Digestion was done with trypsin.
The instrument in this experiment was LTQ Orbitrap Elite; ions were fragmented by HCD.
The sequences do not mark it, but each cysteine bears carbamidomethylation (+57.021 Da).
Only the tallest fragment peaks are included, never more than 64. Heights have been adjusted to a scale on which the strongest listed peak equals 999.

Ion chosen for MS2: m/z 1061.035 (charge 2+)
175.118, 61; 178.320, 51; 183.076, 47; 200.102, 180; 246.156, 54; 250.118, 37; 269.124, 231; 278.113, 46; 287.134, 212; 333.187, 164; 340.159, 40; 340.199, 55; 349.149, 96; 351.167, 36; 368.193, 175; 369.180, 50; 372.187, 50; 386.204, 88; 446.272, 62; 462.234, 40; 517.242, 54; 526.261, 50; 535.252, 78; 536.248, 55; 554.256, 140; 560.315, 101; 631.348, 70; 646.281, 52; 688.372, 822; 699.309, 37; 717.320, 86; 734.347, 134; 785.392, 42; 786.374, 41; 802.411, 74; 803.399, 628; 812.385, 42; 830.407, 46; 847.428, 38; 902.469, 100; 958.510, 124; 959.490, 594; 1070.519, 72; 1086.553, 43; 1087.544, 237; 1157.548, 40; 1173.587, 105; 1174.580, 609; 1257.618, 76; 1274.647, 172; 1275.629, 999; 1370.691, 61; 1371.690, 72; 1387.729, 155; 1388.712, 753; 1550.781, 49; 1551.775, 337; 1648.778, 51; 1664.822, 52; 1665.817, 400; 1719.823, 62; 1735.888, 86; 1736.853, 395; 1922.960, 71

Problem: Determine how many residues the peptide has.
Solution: It has 21 residues.

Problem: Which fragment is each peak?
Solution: y1 175.12 | y2 246.16 | y3 333.19 | y4 446.27 | y5 560.32 | y6 631.35 | y7 688.37 | y8 802.41 | y10 958.51 | y11 1086.55 | y12 1173.59 | y13 1274.65 | y14 1387.73 | y15 1550.78 | y16 1664.82 | y17 1735.89 | b2 200.10 | b3 287.13 | b4 386.20 | b7 734.35 | b8 847.43 | y8-NH3 785.39 | y13-NH3 1257.62 | y14-NH3 1370.69 | b2-NH3 183.08 | b3-H2O 269.12 | b4-H2O 368.19 | b4-NH3 369.18 | b6-NH3 554.26 | b7-NH3 717.32 | b8-NH3 830.41 | internal ANY 349.15 | internal SVAN 372.19 | internal ANYL 462.23 | y14-NH3 iso1 1371.69

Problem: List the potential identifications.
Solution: AQSVANYLTSQGVNGANLSAR [99%]

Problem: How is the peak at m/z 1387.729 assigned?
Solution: The peak at m/z 1387.729 is the ion y14, which here means the last 14 residues (LTSQGVNGANLSAR), charge 1+.

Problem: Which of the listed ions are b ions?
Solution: b2, b3, b4, b7 and b8.